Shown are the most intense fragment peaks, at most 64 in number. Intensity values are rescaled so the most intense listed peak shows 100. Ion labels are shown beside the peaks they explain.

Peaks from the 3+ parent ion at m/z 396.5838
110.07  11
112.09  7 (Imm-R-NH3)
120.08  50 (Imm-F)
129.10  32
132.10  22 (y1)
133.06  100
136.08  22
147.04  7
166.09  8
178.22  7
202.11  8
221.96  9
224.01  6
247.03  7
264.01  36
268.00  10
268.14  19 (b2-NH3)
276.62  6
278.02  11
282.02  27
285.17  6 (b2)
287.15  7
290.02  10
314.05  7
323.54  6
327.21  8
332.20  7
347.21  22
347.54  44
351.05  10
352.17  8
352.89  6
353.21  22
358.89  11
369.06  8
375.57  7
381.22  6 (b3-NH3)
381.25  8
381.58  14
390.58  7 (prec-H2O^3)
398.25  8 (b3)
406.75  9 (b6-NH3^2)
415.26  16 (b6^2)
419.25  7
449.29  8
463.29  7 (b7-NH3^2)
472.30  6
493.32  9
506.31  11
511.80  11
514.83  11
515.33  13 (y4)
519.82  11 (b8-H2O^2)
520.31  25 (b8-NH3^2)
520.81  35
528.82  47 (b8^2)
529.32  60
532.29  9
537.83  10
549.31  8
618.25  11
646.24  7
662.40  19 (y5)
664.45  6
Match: QRLKFRLNL - 99%
Molecular formula: C54H94N18O12
Mass error: -0.2 ppm
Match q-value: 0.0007
Source protein: Proteasome subunit beta type-3 (PSMB3, P49720)
Position in protein: 65-73
Neutral mass: 1186.730 Da

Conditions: The sample originates from Homo sapiens. Experimental condition: extract: HLA-I bound peptides (immunoprecipitation). Keep in mind that nobody digested this sample with a protease before measuring it. Tandem mass spectra were obtained on Orbitrap Fusion Lumos by means of HCD fragmentation.